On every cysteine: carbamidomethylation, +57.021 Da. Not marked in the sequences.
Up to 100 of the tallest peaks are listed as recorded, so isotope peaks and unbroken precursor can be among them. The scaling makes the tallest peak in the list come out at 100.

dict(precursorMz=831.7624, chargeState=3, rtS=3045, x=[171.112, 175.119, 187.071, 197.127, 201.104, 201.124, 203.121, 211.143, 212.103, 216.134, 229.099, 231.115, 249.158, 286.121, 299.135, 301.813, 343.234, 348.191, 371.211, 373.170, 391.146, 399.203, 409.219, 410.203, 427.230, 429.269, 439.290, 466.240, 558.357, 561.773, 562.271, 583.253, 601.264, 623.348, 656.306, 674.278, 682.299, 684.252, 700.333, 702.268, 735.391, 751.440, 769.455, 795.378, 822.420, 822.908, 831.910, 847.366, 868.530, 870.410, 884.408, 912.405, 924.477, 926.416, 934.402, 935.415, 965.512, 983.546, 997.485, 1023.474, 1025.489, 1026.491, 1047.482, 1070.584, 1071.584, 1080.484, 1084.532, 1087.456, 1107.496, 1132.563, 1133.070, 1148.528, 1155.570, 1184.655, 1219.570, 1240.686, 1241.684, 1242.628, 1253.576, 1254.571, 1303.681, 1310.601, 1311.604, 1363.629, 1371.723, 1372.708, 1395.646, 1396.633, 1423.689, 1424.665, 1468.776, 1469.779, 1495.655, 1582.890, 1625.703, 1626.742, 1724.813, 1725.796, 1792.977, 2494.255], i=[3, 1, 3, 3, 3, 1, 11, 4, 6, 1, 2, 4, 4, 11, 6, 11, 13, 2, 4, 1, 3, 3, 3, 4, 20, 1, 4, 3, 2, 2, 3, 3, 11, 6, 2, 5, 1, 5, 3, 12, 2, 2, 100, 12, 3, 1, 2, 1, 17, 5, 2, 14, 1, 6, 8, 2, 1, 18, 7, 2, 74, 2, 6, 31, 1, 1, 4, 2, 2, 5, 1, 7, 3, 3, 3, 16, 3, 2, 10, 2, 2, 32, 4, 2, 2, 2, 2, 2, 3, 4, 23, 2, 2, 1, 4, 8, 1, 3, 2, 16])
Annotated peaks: int(GL) 171.112; int(VP) 197.127; int(PM-28) 201.104; int(LS) 201.124; a2 203.121; int(PL) 211.143; int(PN) 212.103; int(SK) 216.134; int(PM) 229.099; b2 231.115; int(PMG) 286.121; int(PNS) 299.135; y3 343.234; int(GLSD) 373.170; b3 391.146; int(LPMG) 399.203; int(PNSK) 427.230; y5 558.357; b10(2+) 561.773; int(PMGLSD) 601.264; int(PNSKPV) 623.348; b6-18 684.252; b6 702.268; y7-18 751.440; y7 769.455; y8 868.530; a8 884.408; b8 912.405; y9 983.546; b9 1025.489; b9+i 1026.491; y10 1070.584; y10+i 1071.584; y12 1240.686; y12+i 1241.684; b11 1253.576; b11+i 1254.571; b12 1310.601; b12+i 1311.604; y13 1371.723; b13 1423.689; y14 1468.776; y14+i 1469.779; b16 1724.813
Proposed peptides:
#1 VMCSSHPLLPMGLSDVPNSKPVK (secure)
Chemical formula: C108H181N29O32S3; Theoretical neutral mass: 2492.2590 Da; Share of listed intensity explained: 72%; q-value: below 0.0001; Residues whose order the peaks leave open: V1-M2, S4-H6, P7-L8, P17-N18, S19-K20, P21-K23
Probable second peptide in the scan: EGLGSATLSM[Oxidation]AYAGYR (2+, m/z 831.89): y1 175.119; b2 187.071; y4 466.240; y8 934.402; y11 1219.570; y13 1363.629

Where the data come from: Material from Sordaria macrospora was analysed. The sample: strain: R19027 (wild type); genotype: wild type; genome: PRJNA391581; material: mycelium; time: 7 days; medium: BMM liquid medium; method: trypsin digestion, pH 8. Digest: trypsin.